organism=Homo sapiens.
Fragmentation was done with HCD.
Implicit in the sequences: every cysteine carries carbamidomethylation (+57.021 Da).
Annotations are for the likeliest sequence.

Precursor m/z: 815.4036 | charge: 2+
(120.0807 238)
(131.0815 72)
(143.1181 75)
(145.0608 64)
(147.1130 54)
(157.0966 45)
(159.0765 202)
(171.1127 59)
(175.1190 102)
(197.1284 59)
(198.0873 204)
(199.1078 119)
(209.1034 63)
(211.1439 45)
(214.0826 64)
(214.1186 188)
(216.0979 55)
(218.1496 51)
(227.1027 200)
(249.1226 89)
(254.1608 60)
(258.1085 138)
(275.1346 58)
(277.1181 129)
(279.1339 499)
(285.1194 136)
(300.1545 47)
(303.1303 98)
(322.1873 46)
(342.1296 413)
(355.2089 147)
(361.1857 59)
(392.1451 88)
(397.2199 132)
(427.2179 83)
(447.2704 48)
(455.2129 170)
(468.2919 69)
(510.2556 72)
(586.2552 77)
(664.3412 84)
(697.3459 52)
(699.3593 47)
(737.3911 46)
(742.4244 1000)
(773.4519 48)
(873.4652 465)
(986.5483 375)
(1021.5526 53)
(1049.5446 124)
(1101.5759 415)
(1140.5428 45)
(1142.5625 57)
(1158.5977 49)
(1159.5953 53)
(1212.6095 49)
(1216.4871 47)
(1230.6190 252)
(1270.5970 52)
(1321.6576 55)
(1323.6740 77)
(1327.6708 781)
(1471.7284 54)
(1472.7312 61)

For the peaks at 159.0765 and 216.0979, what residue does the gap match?
Peak-to-peak difference 57.0214; matches glycine (G), residue mass 57.0215.

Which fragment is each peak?
- 279.1339: y2
- 742.4244: y6
- 873.4652: y7
- 986.5483: y8
- 1101.5759: y9
- 1230.6190: y10
- 1327.6708: y11
- 664.3412: y11 2+
- 1471.7284: y13
- 159.0765: b2
- 216.0979: b3
- 303.1303: b4
- 1212.6095: y10-H2O
- 198.0873: b3-H2O
- 285.1194: b4-H2O
- 131.0815: a2
- 275.1346: a4
- 145.0608: internal SG
- 199.1078: internal PE-CO
- 211.1439: internal PL
- 227.1027: internal PE
- 254.1608: internal PR
- 342.1296: internal PED
- 455.2129: internal PEDL
- 586.2552: internal PEDLM
- 1472.7312: y13 isotope

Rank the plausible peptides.
ASGSPEDLMPRPLPY (99%)